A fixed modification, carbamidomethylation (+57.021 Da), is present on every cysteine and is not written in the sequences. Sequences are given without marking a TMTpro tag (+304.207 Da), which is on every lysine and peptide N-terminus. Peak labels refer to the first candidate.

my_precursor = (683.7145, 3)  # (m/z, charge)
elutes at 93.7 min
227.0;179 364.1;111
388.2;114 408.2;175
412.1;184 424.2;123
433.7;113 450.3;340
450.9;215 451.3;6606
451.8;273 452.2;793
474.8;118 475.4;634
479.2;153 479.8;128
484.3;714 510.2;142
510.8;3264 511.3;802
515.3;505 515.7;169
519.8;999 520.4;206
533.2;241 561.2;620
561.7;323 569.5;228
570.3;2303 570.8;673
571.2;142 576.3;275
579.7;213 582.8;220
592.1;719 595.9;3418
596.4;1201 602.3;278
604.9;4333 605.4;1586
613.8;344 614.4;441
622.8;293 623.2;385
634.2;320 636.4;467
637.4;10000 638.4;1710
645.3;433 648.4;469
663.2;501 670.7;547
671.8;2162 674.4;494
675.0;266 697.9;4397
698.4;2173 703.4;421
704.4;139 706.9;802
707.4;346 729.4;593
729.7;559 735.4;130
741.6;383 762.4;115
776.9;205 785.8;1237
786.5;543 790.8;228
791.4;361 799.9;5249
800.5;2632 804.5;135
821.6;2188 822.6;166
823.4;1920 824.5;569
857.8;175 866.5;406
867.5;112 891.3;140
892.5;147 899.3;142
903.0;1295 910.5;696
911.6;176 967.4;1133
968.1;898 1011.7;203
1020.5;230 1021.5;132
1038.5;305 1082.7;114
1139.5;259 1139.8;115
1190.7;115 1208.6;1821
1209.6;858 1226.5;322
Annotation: 451.3 = y1 +K, 637.4 = y2 +W, 823.4 = y3 +W, 910.5 = y4 +S, 1011.7 = y5 +T, 703.4 = b4, 866.5 = b5 +Y, 967.4 = b6 +T, 484.3 = b6 2+, 1038.5 = b7 +A, 519.8 = b7 2+, 1139.5 = b8 +T, 570.3 = b8 2+, 1226.5 = b9 +S, 613.8 = b9 2+, 706.9 = b10 2+ +W, 799.9 = b11 2+ +W, 510.8 = b7-H2O 2+, 1208.6 = b9-H2O, 604.9 = b9-H2O 2+, 697.9 = b10-H2O 2+, 638.4 = y2 iso1, 704.4 = b4 iso1, 824.5 = y3 iso1, 867.5 = b5 iso1, 911.6 = y4 iso1, 1209.6 = b9-H2O iso1
Possible peptides:
1. DAVIYTATSWWK (prob. 0.99)
Molecular formula: C85[13C]14H147N17[15N]4O25 | Theoretical neutral mass: 2048.1228 Da | Error: -0.6 ppm | Matched intensity: 57% | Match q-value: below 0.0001 | Species: Streptomyces formicae | Observed mass: 2048.122 Da

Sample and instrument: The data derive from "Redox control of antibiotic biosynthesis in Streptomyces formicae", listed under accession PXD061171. Organism(s): Streptomyces formicae. Recorded for this sample: material: whole-cell biomass; medium: SFM agar; time: 5 days growth. enzyme=trypsin. MS instrument: Orbitrap Eclipse | fragmentation: CID. Fragment masses are of low resolution, good to about 0.5 m/z.